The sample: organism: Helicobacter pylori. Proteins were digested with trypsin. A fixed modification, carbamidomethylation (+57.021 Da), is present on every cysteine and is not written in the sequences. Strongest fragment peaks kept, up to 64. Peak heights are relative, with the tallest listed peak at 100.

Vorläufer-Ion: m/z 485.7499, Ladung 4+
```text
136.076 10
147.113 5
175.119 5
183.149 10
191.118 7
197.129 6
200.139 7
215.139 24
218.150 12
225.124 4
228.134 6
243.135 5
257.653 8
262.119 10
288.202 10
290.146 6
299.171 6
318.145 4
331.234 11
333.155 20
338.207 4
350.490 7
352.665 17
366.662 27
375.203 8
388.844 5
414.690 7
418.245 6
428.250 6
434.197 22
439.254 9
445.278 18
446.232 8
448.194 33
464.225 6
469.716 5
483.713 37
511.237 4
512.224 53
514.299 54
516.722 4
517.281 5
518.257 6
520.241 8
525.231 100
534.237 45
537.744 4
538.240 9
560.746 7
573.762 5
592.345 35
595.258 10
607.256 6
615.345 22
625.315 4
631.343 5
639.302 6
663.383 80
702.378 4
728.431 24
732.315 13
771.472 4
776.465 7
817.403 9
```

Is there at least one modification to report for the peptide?
Negative.

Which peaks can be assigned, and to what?
y1 147.113, y2 218.150, y3 331.234, y4 445.278, y5 592.345, y6 663.383, y7 776.465, b4 538.240, b5 595.258, b6 732.315, b6^2 366.662, b7^2 448.194, b8^2 483.713, b9^2 534.237, b10^3 388.844, b11^2 639.302, y2-18 200.139, y4-17 428.250, y10-18^2 514.299, b9-18^2 525.231, b10-18^2 573.762, int(NL) 228.134, int(FN) 262.119, int(NLA) 299.171, int(AFN) 333.155, int(FNL) 375.203, imm. Y 136.076

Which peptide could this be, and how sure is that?
DREHGHYATPIAFNLAK, 0.99

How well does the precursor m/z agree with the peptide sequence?
Against the calculated m/z of 485.7498, the error is +0.2 ppm.

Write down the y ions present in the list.
y1, y2, y3, y4, y5, y6 and y7.

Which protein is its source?
Arginine--tRNA ligase (argS, P56128, Helicobacter pylori), residues 24 to 40.

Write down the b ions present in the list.
b4, b5, b6, b7, b8, b9, b10 and b11.